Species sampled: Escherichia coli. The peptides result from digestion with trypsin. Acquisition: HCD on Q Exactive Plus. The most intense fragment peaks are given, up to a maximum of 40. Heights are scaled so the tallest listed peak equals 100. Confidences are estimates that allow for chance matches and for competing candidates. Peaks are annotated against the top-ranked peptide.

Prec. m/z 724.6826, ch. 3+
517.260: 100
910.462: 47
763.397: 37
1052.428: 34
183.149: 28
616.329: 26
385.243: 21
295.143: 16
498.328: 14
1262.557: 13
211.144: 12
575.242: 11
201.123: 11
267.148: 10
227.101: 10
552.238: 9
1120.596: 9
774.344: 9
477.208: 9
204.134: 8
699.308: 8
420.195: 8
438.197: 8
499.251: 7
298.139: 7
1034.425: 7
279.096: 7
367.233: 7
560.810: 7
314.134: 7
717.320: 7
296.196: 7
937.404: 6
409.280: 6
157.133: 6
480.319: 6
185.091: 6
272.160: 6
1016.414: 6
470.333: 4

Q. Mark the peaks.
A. 204.134 -> y(2) +GK, 517.260 -> y(5) +PSE, 616.329 -> y(6) +V, 763.397 -> y(7) +F, 910.462 -> y(8) +F, 1120.596 -> y(10) +PI, 560.810 -> y(10)^2+, 227.101 -> b(2) +EP, 298.139 -> b(3) +A, 717.320 -> b(8), 774.344 -> b(9) +G, 937.404 -> b(10) +Y, 1052.428 -> b(11) +D, 1262.557 -> b(13) +PI, 499.251 -> y(5)-H2O, 438.197 -> b(5)-H2O, 552.238 -> b(7)-H2O, 699.308 -> b(8)-H2O, 1034.425 -> b(11)-H2O, 183.149 -> PI-CO internal, 185.091 -> PS internal, 211.144 -> PI internal, 267.148 -> FF-CO internal, 279.096 -> YD internal, 295.143 -> FF internal, 314.134 -> PSE internal

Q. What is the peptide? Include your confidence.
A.
* EPAGTGGFGYDPIFFVPSEGK	99%

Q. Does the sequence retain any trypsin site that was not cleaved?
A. It has none.

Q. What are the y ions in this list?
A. y2, y5, y6, y7, y8 and y10.

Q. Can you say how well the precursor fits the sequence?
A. Theory gives m/z 724.6810; the error is then +2.2 ppm.